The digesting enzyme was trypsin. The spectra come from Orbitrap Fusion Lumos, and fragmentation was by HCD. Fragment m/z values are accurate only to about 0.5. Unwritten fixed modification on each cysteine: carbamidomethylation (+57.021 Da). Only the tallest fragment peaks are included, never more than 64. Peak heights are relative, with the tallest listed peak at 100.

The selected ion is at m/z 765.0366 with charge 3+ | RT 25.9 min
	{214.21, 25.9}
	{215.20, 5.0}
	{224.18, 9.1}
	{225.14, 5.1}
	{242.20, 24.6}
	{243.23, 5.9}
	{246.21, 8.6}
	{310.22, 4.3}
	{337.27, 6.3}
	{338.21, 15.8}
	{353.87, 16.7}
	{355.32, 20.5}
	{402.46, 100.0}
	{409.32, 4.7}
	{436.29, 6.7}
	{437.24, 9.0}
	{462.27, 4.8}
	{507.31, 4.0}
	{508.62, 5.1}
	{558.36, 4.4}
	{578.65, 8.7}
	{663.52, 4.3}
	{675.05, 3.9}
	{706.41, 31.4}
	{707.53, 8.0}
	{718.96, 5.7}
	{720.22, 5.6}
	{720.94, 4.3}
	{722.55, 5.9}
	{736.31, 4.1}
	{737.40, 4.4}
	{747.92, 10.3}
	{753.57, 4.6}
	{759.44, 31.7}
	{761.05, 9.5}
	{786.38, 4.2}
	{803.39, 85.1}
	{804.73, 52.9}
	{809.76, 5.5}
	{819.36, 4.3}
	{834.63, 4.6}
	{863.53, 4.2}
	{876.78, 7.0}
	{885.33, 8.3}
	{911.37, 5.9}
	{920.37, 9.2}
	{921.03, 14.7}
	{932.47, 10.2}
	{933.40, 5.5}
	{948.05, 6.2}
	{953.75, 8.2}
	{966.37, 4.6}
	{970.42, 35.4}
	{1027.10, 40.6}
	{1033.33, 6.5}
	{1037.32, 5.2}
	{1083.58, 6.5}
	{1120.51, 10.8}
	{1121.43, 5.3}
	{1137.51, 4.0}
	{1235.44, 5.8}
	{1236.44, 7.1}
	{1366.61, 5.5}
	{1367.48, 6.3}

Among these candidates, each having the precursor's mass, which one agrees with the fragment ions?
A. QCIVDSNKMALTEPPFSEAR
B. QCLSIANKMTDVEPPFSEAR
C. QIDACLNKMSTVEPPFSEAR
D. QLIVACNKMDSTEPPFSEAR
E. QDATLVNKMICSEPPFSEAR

D, sequence QLIVACNKMDSTEPPFSEAR.

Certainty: 0.99
Annotation:
214.21	a2
224.18	b2-H2O
242.20	b2
246.21	y2
337.27	b3-H2O
338.21	b3-NH3
353.87	y6 2+
355.32	b3
402.46	y7 2+
436.29	b4-H2O
437.24	b4-NH3
462.27	y4
507.31	b5-H2O
578.65	b10-H2O 2+ or b10-NH3 2+
706.41	y6
707.53	y6 13C
747.92	y13 2+
759.44	precursor-H2O 3+
786.38	y7-NH3
803.39	y7
804.73	y14 2+
885.33	y15 2+
920.37	y16 2+
932.47	y8
933.40	y8 13C
970.42	y17 2+
1120.51	y10
1121.43	y10 13C
1366.61	y12